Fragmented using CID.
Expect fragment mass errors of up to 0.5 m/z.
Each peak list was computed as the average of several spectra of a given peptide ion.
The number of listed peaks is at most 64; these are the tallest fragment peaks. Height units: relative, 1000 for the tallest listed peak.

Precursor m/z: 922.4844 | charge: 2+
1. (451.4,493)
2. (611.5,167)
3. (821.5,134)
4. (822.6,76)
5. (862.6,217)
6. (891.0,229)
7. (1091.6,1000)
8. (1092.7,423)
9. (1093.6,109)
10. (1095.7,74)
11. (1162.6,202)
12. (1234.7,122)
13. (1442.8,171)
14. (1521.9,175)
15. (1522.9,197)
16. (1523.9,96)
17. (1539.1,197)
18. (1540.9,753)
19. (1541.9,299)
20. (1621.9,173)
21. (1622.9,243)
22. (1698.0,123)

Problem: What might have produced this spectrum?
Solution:
#1 (itraq8)-VAC(cam)NLNDAAC(cam)K(itraq8) (firm, 99%)

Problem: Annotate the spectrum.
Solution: 451.4 -> y1, 611.5 -> y2, 862.6 -> b5, 1091.6 -> b7, 1092.7 -> b7+i, 1095.7 -> y7, 1162.6 -> b8

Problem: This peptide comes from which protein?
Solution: Peptidyl-prolyl cis-trans isomerase FKBP62 (FKBP62, Q38931), residues 449 to 459.

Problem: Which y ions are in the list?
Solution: y1, y2 and y7.

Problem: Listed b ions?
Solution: b5, b7 and b8.